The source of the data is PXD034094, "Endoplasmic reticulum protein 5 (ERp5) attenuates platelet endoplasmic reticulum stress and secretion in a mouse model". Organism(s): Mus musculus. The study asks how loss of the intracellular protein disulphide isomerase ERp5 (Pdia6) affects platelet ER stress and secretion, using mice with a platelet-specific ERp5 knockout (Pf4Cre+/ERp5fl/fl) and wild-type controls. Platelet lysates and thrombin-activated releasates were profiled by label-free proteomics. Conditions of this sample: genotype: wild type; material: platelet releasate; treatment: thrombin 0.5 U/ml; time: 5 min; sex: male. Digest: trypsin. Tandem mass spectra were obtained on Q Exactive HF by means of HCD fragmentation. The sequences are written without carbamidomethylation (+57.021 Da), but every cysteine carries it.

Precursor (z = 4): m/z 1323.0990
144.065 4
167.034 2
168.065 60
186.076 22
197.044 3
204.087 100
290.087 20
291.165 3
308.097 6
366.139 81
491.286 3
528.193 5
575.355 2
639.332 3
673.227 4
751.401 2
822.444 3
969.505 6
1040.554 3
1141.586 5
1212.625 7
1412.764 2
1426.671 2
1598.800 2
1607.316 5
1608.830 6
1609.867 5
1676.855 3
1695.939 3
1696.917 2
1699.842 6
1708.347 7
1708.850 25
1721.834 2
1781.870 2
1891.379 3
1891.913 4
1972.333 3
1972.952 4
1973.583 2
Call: unknown
Measured neutral mass: 5288.367 Da